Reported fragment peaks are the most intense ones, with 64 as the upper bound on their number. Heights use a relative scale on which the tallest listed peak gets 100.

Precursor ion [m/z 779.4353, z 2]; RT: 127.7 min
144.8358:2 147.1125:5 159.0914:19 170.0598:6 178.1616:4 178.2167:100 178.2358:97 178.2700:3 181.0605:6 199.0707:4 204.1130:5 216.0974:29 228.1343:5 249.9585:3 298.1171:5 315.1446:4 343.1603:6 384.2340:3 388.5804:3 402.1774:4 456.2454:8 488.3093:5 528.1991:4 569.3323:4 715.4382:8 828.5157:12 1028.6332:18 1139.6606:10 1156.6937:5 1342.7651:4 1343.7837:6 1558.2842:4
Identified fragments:
- y1 +K, 147.1125
- y4 +DII, 488.3093
- y6 +NL, 715.4382
- y7 +I, 828.5157
- y9 +SL, 1028.6332
- y10 +Q, 1156.6937
- y11 +W, 1342.7651
- b2 +SQ, 216.0974
- b3 +W, 402.1774
- y10-NH3, 1139.6606
- b2-NH3, 199.0707
- int. NLD, 343.1603
- int. INLD, 456.2454
- Imm-W, 159.0914
Candidates, best first:
#1 SQWQSLINLDIIK (99%)
Mods: none
Precursor mass error: -0.1 ppm
Intensity explained: 35%
Precursor neutral mass: 1556.856 Da

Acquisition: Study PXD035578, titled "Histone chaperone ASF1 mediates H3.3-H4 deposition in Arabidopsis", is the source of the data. The analysed material came from Arabidopsis thaliana. Experimental condition: strain: Col-0; method: IP-MS, 140 min gradient, Orbitrap. The peptides come from proteins digested with trypsin. How were the ions fragmented? By HCD.